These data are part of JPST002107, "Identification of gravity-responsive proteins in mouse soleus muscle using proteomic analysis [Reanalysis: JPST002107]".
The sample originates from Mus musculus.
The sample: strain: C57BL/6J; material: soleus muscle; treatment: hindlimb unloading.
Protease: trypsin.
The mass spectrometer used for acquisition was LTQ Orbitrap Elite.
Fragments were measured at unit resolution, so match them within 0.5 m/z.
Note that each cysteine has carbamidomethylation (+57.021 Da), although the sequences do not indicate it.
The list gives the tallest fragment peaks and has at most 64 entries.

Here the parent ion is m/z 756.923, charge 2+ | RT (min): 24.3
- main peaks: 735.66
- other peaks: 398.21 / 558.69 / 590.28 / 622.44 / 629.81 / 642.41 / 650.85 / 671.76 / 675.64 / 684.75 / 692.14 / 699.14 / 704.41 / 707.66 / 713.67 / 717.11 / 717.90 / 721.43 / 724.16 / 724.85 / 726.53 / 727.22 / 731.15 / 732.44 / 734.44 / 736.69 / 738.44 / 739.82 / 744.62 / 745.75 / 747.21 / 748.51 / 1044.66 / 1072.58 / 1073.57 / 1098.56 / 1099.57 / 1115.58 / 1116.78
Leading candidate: VLGKPK[Carbamyl]QEELNSK (25%); alternatively VLGKPKQEELNSK[Carbamyl] (10%); alternatively none of these (65%)
Localization is not certain.
Assignments, assuming the first:
ion	m/z
y9	1115.58
y11(2+)	650.85
y9-NH3	1098.56
y9-NH3 isotope	1099.57
y9 isotope	1116.78